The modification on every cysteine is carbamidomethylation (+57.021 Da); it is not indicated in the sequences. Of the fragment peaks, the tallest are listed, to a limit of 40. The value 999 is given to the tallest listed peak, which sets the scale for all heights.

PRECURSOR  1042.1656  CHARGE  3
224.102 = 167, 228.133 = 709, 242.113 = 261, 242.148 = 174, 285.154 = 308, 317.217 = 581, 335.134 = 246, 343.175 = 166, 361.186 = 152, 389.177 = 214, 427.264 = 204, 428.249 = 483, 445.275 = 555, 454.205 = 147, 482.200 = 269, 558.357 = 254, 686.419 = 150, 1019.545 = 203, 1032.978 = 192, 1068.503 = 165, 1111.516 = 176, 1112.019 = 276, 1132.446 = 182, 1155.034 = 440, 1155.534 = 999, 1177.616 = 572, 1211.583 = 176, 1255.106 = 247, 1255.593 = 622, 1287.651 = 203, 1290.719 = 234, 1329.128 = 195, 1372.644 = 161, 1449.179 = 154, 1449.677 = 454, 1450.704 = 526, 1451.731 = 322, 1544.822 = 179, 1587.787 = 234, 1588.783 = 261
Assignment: VQGPSFSISSACSTGAHCIGTGFEQIQLGK
Chance of being right: 0.99
Molecular formula: C133H210N38O45S2; Theoretical neutral mass: 3123.4754 Da; Error: -0.1 ppm; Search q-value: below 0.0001; Source protein: Nodulation protein E (PTTT1_LOCUS35120, A0A8J9SRF5); Protein positions: 165-194
Explained peaks: 1155.534 y22(2+) isotope, 228.133 b2, 317.217 y3, 1177.616 y11, 445.275 y4, 428.249 y4-17, 1449.677 y28(2+) isotope, 1155.034 y22(2+), 285.154 b3, 1112.019 y21(2+) isotope, 242.113 internal GPS, 1588.783 y14 isotope, 558.357 y5, 1255.106 y24(2+), 1587.787 y14, 389.177 internal GPSF, 427.264 y4-18, 1019.545 y9, 1211.583 y23(2+), 1111.516 y21(2+), 242.148 internal QI, 224.102 internal GPS-18, 1449.179 y28(2+), 686.419 y6

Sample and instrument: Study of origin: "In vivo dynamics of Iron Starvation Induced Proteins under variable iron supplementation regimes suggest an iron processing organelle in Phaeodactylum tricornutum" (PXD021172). organism=Phaeodactylum tricornutum. Digestion of the proteins employed trypsin. Mass spectrometer used: Q Exactive Plus.